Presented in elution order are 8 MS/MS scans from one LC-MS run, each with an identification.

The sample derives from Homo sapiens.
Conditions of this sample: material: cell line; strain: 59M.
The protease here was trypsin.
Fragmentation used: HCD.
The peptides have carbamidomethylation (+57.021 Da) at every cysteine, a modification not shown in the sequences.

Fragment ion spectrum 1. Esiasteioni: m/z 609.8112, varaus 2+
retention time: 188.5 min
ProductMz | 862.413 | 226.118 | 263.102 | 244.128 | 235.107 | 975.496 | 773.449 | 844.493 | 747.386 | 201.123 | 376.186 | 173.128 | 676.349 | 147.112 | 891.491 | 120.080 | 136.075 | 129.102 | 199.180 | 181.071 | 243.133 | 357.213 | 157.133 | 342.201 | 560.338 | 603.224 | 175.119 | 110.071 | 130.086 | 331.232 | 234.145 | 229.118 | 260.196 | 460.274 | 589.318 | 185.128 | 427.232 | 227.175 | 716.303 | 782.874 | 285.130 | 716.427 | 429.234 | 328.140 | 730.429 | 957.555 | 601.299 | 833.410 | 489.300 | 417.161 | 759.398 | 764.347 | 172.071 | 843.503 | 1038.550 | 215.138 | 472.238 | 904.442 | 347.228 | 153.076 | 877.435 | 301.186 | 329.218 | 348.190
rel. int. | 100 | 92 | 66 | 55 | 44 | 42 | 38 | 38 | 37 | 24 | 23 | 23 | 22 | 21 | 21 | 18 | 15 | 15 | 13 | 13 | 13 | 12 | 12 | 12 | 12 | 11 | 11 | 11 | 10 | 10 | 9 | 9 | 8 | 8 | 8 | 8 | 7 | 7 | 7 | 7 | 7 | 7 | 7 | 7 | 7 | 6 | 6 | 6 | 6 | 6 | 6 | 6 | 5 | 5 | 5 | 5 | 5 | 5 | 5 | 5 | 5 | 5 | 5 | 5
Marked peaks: 129.102 y1-H2O; 130.086 y1-NH3; 147.112 y1; 157.133 int AI-CO; 185.128 int AI; 199.180 int LL-CO; 201.123 int LD-CO; 226.118 b2-H2O; 227.175 int LL; 229.118 int LD; 244.128 b2; 260.196 y2; 329.218 a3; 331.232 y3; 342.201 int LLD; 357.213 b3; 417.161 int ASEE; 460.274 y4; 472.238 b4; 589.318 y5; 601.299 parent-NH3++; 676.349 y6; 747.386 y7; 862.413 y8; 975.496 y9
Candidate: [Carbamyl]-SLLDASEEAIK
Chance of being right: 99%
Alternatives: none
PTMs: carbamylation on the N-terminus
Molecular formula: C51H87N13O21
Mass error: -5.0 ppm
Share of listed intensity explained: 53%
From protein: Vinculin (VCL, P18206)

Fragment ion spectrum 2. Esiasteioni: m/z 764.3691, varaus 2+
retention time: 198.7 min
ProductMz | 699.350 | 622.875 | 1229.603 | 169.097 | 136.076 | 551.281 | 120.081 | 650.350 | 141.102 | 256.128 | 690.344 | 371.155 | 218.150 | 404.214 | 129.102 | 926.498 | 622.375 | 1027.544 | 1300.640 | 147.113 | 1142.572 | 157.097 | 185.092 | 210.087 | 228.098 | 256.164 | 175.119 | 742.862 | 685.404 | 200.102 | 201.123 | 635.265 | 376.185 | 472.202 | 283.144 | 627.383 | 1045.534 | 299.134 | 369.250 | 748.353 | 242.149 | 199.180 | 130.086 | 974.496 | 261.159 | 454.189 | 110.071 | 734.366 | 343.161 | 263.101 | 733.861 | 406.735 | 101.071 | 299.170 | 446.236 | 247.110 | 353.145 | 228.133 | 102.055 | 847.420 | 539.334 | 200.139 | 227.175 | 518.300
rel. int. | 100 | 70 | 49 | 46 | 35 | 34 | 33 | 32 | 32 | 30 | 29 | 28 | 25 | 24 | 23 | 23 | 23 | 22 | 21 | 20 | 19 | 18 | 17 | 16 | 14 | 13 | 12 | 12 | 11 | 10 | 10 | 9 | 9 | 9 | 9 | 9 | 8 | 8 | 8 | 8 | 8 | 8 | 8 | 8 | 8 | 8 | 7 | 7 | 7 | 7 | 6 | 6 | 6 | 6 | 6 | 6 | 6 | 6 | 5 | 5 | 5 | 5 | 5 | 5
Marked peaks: 102.055 immonium E; 120.081 immonium F; 129.102 y1-H2O; 130.086 y1-NH3; 136.076 immonium Y; 141.102 int PA-CO; 147.113 y1; 169.097 int PA; 200.102 a2; 200.139 y2-H2O; 201.123 y2-NH3; 210.087 b2-H2O; 218.150 y2; 228.098 b2; 256.128 int PAS; 299.134 b3; 371.155 int PASD; 404.214 y4; 472.202 int PASDT; 551.281 y5; 635.265 int PASDTY; 650.350 y6; 690.344 y13-H2O++; 699.350 y13++; 926.498 y8; 1027.544 y9; 1142.572 y10; 1229.603 y11; 1300.640 y12
Candidate: [Carbamyl]-SPASDTYIVFGEAK
Chance of being right: 99%
Alternatives: none
PTMs: carbamylation on the N-terminus
Molecular formula: C68H102N16O24
Mass error: -1.1 ppm
Share of listed intensity explained: 66%
From protein: Nascent polypeptide-associated complex subunit alpha (NACA, Q13765)

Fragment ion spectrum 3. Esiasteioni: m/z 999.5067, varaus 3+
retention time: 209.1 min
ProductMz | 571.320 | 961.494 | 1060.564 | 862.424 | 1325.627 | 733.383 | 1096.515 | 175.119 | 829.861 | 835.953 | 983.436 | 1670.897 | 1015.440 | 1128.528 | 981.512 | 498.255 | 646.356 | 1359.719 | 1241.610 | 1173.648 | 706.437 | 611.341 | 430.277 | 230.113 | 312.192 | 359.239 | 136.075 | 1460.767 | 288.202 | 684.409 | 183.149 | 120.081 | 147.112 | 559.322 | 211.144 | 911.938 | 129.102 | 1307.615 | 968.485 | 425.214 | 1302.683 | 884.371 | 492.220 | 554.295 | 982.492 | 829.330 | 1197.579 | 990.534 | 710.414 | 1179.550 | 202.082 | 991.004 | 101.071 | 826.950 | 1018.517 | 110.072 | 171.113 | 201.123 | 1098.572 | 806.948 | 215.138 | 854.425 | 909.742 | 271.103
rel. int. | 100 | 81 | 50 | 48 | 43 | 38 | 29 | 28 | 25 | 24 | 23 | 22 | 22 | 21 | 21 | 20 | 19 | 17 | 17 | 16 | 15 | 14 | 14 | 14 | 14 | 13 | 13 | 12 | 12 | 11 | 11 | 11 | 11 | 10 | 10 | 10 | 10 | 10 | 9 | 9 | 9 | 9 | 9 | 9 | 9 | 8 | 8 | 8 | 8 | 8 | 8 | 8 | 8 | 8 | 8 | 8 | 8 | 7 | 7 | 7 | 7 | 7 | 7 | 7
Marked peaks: 101.071 immonium Q; 110.072 immonium H; 175.119 y1; 183.149 int PL-CO; 202.082 int NS; 211.144 int PL; 215.138 int IT; 230.113 int TQ; 288.202 y2; 312.192 int PLT; 359.239 y3; 430.277 y4; 492.220 b9++; 498.255 int PLTGE; 559.322 y5; 611.341 int PLTGEL; 646.356 y6; 733.383 y7; 826.950 y16-H2O++; 835.953 y16++; 862.424 y8; 884.371 b8; 911.938 b17++; 961.494 y9; 968.485 b18++; 983.436 b9; 1060.564 y10; 1096.515 b10; 1173.648 y11; 1179.550 b11-H2O; 1197.579 b11; 1302.683 y12; 1307.615 b12-H2O; 1325.627 b12; 1359.719 y13; 1460.767 y14; 1670.897 y16
Candidate: GHLNSTNCVITQPLTGELVVESSEAAIR selected as M+1
Chance of being right: 90%
Alternatives: none
PTMs: only the fixed ones
Molecular formula: C126H211N37O45S
Share of listed intensity explained: 64%
From protein: Vacuolar protein sorting-associated protein 26C (VPS26C, O14972)

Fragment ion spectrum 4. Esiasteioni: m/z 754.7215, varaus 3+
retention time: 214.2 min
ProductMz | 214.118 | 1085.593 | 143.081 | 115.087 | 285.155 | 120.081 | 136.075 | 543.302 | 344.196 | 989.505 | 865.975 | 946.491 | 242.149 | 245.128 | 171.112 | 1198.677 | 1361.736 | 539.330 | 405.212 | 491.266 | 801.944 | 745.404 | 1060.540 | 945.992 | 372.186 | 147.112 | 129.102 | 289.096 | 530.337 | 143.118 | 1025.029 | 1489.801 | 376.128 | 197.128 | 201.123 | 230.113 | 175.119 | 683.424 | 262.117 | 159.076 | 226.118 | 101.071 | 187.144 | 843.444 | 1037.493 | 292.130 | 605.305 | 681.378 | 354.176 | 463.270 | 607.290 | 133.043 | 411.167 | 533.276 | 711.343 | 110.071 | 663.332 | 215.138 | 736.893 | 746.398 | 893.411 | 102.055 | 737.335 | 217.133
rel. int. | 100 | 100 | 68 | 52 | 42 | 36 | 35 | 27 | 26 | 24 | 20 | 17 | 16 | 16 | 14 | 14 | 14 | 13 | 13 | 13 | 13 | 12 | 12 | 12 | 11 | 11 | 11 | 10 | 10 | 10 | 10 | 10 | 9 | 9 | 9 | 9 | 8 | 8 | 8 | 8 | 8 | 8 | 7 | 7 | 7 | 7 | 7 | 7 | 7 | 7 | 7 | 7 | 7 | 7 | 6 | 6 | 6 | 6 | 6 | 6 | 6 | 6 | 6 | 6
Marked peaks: 101.071 immonium Q; 102.055 immonium E; 115.087 a1; 129.102 y1-H2O; 133.043 immonium C(cam); 136.075 immonium Y; 143.081 b1; 147.112 y1; 159.076 int AS; 214.118 b2; 230.113 int AAS; 242.149 int IQ; 285.155 b3; 289.096 int CGA; 292.130 int QY; 354.176 b4-H2O; 372.186 b4; 376.128 int ASCG; 405.212 int IQY; 530.337 y4; 543.302 y9++; 681.378 y11++; 736.893 y12-NH3++; 745.404 y12++; 801.944 y13++; 865.975 y15++; 945.992 y16++; 946.491 y16++ 13C; 989.505 y17++; 1025.029 y18++; 1060.540 y19++; 1085.593 y9; 1198.677 y10; 1361.736 y11; 1489.801 y12
Candidate: [Carbamyl]-VAASCGAIQYIPTELDQVRK
Chance of being right: 99%
Alternatives: none
PTMs: carbamylation on the N-terminus
Molecular formula: C97H160N28O32S
Mass error: -2.1 ppm
Share of listed intensity explained: 72%
From protein: Eukaryotic translation initiation factor 3 subunit M (EIF3M, Q7L2H7)

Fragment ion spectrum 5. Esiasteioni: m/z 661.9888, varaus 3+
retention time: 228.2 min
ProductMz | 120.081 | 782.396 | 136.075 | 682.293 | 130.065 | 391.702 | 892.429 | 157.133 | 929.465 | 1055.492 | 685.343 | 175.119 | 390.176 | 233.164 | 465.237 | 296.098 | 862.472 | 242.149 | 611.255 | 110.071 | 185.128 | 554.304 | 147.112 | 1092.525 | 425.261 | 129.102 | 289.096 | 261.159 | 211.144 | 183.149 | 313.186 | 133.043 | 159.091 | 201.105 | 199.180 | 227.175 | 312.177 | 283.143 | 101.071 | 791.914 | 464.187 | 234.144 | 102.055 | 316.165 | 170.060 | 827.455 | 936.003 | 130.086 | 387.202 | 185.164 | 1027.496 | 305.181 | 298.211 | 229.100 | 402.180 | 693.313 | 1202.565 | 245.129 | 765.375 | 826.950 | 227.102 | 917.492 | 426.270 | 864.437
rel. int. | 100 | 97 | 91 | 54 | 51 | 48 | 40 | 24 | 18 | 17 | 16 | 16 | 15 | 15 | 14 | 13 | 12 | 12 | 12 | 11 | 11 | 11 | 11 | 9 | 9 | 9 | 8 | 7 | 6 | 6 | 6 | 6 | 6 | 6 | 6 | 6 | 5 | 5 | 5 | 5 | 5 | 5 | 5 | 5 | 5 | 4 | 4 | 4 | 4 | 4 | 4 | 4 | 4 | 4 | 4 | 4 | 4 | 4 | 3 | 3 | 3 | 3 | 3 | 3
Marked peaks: 102.055 immonium E; 110.071 immonium H; 120.081 immonium F; 136.075 immonium Y; 175.119 y1; 183.149 int PL-CO; 201.105 int PM-CO; 211.144 int PL; 229.100 int PM; 245.129 int FP; 296.098 b2; 312.177 y2; 316.165 int PAF; 387.202 int PAFA; 390.176 b7++; 391.702 y6++; 425.261 y3; 464.187 b4; 465.237 y7++; 554.304 y4; 611.255 b5; 682.293 b6; 685.343 y5; 765.375 y6-NH3; 782.396 y6; 864.437 a8; 892.429 b8; 929.465 y7; 1027.496 a9; 1055.492 b9; 1092.525 y8; 1202.565 b10
Candidate: [Carbamyl]-DHPAFAPLYFPMELHR
Chance of being right: 99%
Alternatives: none
PTMs: carbamylation on the N-terminus
Molecular formula: C93H130N24O23S
Mass error: -0.8 ppm
Share of listed intensity explained: 72%
From protein: Heme oxygenase 2 (HMOX2, P30519)

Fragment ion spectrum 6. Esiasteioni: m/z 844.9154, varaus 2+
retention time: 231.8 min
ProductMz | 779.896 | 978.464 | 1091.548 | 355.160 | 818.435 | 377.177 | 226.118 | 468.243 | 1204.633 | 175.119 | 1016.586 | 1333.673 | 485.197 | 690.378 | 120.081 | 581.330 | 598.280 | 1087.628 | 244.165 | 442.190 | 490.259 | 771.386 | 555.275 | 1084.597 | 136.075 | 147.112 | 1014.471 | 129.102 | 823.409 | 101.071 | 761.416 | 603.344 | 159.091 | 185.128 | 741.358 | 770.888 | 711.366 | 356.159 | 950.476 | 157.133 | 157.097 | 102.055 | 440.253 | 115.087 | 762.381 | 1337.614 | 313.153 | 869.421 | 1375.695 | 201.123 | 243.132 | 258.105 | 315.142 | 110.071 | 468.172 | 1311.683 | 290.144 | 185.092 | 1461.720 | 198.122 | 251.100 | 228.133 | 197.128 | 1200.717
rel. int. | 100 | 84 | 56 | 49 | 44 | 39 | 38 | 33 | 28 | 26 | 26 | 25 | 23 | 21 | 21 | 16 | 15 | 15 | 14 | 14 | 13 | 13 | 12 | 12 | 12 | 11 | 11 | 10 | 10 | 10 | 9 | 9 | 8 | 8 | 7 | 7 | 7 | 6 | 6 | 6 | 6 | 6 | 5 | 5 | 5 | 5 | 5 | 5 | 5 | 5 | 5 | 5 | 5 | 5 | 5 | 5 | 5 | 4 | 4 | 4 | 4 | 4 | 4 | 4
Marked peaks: 101.071 immonium Q; 102.055 immonium E; 175.119 y1; 198.122 int PQ-CO; 201.123 int SL; 226.118 int PQ; 243.132 int EL; 290.144 y2; 355.160 int PQE; 356.159 b3; 377.177 y3; 468.172 b4-NH3; 468.243 int PQEL; 485.197 b4; 490.259 y4; 581.330 int PQELL; 598.280 b5; 603.344 y5; 690.378 y6; 711.366 b6; 741.358 int PQELLC; 761.416 y7; 770.888 y14-H2O++; 771.386 y14-NH3++; 779.896 y14++; 818.435 y8; 978.464 y9; 1091.548 y10; 1204.633 y11; 1333.673 y12; 1461.720 y13
Candidate: [Carbamyl]-SPQELLCGASLISDR
Chance of being right: 99%
Alternatives: none
PTMs: carbamylation on the N-terminus
Molecular formula: C69H117N21O26S
Mass error: -2.2 ppm
Share of listed intensity explained: 72%
From protein: Prothrombin (F2, P00734)

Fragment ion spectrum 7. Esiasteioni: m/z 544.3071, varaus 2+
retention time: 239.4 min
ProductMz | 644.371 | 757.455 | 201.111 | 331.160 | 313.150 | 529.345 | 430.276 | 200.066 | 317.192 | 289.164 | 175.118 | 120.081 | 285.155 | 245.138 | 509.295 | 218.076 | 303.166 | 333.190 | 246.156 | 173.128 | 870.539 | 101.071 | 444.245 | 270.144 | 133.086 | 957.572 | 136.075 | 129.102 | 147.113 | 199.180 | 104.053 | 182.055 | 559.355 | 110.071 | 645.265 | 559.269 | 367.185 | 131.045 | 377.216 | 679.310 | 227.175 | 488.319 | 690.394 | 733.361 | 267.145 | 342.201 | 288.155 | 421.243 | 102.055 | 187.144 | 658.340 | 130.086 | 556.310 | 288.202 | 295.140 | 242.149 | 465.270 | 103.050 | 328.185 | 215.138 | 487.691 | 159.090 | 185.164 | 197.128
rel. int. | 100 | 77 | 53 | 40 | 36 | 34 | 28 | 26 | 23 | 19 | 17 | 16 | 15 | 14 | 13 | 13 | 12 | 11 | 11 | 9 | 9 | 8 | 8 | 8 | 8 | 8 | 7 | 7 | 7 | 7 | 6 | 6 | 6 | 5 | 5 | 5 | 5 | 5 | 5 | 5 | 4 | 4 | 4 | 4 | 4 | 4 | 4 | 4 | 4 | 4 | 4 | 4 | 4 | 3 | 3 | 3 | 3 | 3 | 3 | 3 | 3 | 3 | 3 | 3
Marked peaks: 103.050 a1; 131.045 b1; 175.118 y1; 199.180 int LL-CO; 200.066 b2-H2O; 218.076 b2; 227.175 int LL; 246.156 y2; 303.166 a3; 313.150 b3-H2O; 317.192 y3; 328.185 int LDV; 331.160 b3; 342.201 int LLD; 430.276 y4; 444.245 b4; 529.345 y5; 559.269 b5; 644.371 y6; 658.340 b6; 757.455 y7; 870.539 y8; 957.572 y9
Candidate: [Carbamyl]-SSLLDVLAAR
Chance of being right: 99%
Alternatives: none
PTMs: carbamylation on the N-terminus
Molecular formula: C46H82N14O16
Mass error: -3.4 ppm
Share of listed intensity explained: 61%
From protein: Broad substrate specificity ATP-binding cassette transporter ABCG2 (ABCG2, Q9UNQ0)

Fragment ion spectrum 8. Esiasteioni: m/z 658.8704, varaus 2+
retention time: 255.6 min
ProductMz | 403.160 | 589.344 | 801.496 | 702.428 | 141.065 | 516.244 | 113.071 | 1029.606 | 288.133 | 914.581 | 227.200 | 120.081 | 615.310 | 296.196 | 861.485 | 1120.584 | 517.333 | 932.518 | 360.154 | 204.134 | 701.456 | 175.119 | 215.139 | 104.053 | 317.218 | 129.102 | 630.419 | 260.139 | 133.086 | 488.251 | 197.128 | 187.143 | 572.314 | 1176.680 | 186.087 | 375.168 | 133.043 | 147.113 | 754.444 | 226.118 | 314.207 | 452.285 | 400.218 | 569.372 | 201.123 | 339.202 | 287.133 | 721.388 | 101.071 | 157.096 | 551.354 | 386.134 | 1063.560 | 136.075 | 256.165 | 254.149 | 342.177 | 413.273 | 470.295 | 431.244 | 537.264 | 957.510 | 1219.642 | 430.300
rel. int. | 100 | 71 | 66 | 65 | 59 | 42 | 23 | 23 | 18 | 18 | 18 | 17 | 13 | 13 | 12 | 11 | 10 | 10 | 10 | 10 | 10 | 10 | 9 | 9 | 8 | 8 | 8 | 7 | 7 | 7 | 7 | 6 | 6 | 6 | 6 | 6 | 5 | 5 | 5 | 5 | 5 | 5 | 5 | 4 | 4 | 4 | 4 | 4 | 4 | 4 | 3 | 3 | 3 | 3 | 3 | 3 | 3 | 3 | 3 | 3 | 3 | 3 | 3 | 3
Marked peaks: 113.071 a1; 120.081 immonium F; 141.065 b1; 175.119 y1; 260.139 a2; 288.133 b2; 375.168 a3; 403.160 b3; 488.251 a4; 516.244 b4; 572.314 y5-NH3; 589.344 y5; 615.310 b5; 702.428 y6; 801.496 y7; 914.581 y8; 1029.606 y9; 1176.680 y10
Candidate: [Carbamyl]-PFDLVIPFAVR
Chance of being right: 99%
Alternatives: none
PTMs: carbamylation on the N-terminus
Molecular formula: C64H97N15O15
Mass error: -2.0 ppm
Share of listed intensity explained: 67%
From protein: Filamin-B (FLNB, O75369)